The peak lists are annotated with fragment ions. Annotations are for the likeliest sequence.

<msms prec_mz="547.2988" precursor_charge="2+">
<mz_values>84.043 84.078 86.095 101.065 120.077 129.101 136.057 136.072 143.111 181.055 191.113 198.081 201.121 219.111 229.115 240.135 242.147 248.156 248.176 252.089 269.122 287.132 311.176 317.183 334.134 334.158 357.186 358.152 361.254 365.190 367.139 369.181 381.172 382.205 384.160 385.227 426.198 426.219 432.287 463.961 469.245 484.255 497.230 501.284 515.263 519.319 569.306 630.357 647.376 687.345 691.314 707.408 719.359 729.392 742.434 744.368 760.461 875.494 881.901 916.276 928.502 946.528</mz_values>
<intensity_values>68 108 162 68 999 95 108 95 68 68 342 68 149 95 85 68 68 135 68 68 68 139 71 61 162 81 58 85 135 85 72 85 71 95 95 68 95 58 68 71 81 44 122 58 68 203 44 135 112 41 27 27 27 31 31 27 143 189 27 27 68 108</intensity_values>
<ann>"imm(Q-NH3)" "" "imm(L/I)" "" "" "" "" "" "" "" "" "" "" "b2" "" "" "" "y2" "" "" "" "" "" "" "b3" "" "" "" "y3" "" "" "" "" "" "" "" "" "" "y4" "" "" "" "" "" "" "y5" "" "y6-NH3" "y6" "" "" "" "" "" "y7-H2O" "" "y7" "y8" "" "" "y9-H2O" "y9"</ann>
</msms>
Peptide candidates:
1. FADLQSALTK | secure, 99%
Calculated monoisotopic mass: 1092.5815 Da; Explained intensity: 29%

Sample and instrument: Material from Klebsiella pneumoniae was analysed. Recorded for this sample: extract: phosphopeptide enrichment. Digestion protease: trypsin. The data come from TripleTOF 5600.